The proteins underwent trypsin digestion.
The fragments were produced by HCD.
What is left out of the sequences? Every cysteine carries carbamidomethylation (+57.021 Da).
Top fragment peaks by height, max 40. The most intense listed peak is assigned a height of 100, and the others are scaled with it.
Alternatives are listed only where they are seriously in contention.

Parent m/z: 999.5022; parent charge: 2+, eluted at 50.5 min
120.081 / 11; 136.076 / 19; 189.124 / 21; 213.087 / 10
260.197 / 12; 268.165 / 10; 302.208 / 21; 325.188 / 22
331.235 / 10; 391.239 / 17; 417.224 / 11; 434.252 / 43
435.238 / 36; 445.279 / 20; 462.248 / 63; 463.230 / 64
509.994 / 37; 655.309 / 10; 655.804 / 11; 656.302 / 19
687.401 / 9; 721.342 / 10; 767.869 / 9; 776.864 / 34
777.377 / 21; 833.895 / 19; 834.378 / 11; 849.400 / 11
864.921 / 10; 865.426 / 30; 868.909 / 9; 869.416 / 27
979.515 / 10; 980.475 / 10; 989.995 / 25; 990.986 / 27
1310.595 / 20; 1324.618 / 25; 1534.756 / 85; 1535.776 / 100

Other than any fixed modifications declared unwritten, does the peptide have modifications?
Yes, specifically acetylation on the N-terminus.

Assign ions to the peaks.
y2 at 260.197, y3 at 331.235, y4 at 445.279, y6 at 687.401, y8 at 979.515, y11 at 1324.618, y13 at 1534.756, y15++ at 864.921, b11++ at 656.302, b14++ at 834.378, prec-NH3++ at 990.986, imm(Y) at 136.076

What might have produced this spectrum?
(ac)-LNGHPITEDEYLENALK
Confidence: 90%
Other candidates: none close